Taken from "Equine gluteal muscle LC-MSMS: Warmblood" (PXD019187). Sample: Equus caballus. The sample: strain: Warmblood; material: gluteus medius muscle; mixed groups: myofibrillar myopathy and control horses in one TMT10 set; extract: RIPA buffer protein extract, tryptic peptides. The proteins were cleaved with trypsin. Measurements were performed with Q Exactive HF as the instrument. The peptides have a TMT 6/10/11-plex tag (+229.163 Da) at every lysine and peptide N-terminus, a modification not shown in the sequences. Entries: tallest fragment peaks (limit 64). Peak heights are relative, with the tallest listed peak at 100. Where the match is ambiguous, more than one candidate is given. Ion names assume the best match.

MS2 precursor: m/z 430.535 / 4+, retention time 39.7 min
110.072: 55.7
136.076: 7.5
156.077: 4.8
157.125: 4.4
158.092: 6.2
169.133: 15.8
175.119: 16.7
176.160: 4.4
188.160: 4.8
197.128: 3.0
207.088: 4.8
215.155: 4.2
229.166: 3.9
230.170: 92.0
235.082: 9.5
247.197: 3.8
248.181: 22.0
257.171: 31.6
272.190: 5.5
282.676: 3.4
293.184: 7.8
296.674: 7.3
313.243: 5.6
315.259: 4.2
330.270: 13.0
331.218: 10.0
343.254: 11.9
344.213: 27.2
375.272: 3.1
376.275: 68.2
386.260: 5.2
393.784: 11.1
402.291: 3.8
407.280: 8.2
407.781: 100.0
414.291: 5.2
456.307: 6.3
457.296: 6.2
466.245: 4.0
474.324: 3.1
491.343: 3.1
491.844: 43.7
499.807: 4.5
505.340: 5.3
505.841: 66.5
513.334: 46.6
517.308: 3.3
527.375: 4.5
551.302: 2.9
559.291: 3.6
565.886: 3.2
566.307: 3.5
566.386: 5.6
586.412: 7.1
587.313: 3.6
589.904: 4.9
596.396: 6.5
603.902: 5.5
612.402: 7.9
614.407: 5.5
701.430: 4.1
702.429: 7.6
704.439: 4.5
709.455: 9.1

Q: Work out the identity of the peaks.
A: 110.072 is imm H | 169.133 is PV-CO internal | 197.128 is PV internal | 230.170 is intact tag | 257.171 is y2++ | 344.213 is b1+ | 376.275 is y1+ | 407.781 is b3++ | 456.307 is b4++ | 457.296 is b2+ | 505.841 is b5++ | 513.334 is y2+ | 603.902 is b7++ | 612.402 is y3+ | 709.455 is y4+

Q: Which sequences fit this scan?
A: NLKPVPVHK - very strong